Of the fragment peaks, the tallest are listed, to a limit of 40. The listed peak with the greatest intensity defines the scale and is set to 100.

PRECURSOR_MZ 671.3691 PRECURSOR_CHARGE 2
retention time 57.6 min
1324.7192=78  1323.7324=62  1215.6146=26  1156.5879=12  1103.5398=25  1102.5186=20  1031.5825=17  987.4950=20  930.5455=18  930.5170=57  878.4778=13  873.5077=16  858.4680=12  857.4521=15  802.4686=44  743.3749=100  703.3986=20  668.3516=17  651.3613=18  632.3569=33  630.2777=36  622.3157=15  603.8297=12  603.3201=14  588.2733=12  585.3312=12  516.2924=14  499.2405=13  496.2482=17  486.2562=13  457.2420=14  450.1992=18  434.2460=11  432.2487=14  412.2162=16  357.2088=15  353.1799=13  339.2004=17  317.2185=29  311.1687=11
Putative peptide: T[Dehydrated]NLTGAVASIDVAK (prob. 0.85); alternatively something else (prob. 0.15)
Modifications: dehydration on T1; Calculated monoisotopic mass: 1340.7300 Da; Precursor mass error: -4.7 ppm; Cleavages seen: 8 of 13; Precursor neutral mass: 1340.724 Da; Order not shown by the fragments: T1-L3, S9-I10, V12-K14
Ion assignments: 930.5170 (y10), 802.4686 (y8), 632.3569 (y6), 317.2185 (y3), 703.3986 (y7), 1031.5825 (y11), 412.2162 (b4), 873.5077 (y9), 622.3157 (b7-NH3), 432.2487 (y4), 516.2924 (y11(2+)), 311.1687 (b3)

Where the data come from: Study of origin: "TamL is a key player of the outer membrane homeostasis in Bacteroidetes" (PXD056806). Sample origin: Flavobacterium johnsoniae. Conditions of this sample: medium: CYE medium. Digest: trypsin. Instrument = timsTOF Pro.